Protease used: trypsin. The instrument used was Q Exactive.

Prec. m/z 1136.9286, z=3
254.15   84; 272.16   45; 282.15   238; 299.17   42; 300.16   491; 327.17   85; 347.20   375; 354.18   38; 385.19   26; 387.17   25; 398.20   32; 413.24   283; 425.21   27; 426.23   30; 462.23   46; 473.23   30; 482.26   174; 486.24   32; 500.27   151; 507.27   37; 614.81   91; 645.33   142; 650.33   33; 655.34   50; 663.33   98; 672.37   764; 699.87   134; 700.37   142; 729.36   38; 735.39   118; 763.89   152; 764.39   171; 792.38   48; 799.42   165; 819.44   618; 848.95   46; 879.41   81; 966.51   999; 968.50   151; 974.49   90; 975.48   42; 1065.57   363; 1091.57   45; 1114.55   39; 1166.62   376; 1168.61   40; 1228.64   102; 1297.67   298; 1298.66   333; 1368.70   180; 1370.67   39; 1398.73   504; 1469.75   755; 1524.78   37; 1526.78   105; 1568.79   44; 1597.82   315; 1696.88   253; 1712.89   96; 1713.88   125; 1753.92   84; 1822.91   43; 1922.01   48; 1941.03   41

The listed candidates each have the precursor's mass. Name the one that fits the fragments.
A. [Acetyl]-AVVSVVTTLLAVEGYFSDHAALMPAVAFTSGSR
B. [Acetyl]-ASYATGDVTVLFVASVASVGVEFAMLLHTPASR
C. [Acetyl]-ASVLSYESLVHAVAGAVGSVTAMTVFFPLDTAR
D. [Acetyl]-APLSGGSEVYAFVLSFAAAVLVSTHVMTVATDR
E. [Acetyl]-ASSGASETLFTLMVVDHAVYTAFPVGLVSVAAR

Result: C, [Acetyl]-ASVLSYESLVHAVAGAVGSVTAMTVFFPLDTAR.

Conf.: secure
Fragment matches:
y3	347.20
y4	462.23
y6	672.37
y7	819.44
y8	966.51
y9	1065.57
y10	1166.62
y11	1297.67
y12	1368.70
y14	1568.79
y16	1712.89
b3	300.16
b4	413.24
b5	500.27
b6	663.33
b7	792.38
b8	879.41
b10	1091.57
b11	1228.64
b11²⁺	614.81
b12²⁺	650.33
b13	1398.73
b13²⁺	699.87
b14	1469.75
b14²⁺	735.39
b15	1526.78
b15²⁺	763.89
b16	1597.82
b16²⁺	799.42
b17	1696.88
b17²⁺	848.95
b18	1753.92
y6-NH3	655.34
b3-H2O	282.15
b5-H2O	482.26
b6-H2O	645.33
b9-H2O	974.49
b19-H2O	1822.91
b20-H2O	1922.01
a3	272.16
internal-AVAG	299.17
b13²⁺ M+1	700.37
b15²⁺ M+1	764.39
y16 M+1	1713.88